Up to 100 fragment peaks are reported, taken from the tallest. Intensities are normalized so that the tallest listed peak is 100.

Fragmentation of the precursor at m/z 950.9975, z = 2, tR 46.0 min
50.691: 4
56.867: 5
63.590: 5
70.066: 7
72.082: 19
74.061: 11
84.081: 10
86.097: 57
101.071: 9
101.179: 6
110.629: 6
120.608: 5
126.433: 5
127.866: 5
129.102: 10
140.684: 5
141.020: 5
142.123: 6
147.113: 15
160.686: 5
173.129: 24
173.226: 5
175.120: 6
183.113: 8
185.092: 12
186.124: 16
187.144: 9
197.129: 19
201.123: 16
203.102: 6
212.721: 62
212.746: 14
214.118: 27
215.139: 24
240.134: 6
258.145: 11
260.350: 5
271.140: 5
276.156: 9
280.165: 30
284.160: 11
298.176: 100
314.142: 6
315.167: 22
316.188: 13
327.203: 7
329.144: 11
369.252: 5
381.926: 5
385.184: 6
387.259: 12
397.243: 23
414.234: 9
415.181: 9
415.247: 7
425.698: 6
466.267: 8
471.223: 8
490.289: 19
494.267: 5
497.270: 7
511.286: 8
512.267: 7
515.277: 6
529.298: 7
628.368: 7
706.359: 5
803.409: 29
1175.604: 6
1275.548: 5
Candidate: ITTVNVDAGNIPSETIEK (0.99)
Modifications: none | Formula: C81H137N21O31 | Protein: Cell division protein DivIB (divIB, A0A3F3H0T2) | Residues: 40-57 | Taxon: Fructobacillus tropaeoli | Precursor neutral mass: 1899.980 Da | Order not shown by the fragments: I1-T2, V4-N5, D7-I11, S13-E14, T15-I16
Assigned peaks:
  147.11 y1
  276.16 y2
  490.29 y4
  706.36 y6
  803.41 y7
  215.14 b2
  316.19 b3
  529.30 b5
  628.37 b6
  129.10 y1-H2O
  258.15 y2-H2O
  197.13 b2-H2O
  298.18 b3-H2O
  397.24 b4-H2O
  511.29 b5-H2O
  512.27 b5-NH3
  187.14 a2
  173.13 TV-CO internal
  183.11 TV-H2O internal
  185.09 PS internal
  186.12 VN-CO internal
  201.12 TV internal
  203.10 TT internal
  214.12 VN internal
  315.17 TVN internal
  329.14 NVD internal
  414.23 TVNV internal
  415.18 PSET internal
  70.07 imm. P
  72.08 imm. V
  74.06 imm. T
  84.08 imm. K-NH3
  86.10 imm. L/I

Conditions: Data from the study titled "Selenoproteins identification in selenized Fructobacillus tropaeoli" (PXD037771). This one is from Fructobacillus tropaeoli. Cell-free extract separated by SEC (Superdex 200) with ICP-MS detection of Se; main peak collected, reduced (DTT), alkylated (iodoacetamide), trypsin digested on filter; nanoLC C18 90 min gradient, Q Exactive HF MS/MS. Digested with trypsin. Fragmentation was carried out by HCD, with Q Exactive HF as the instrument.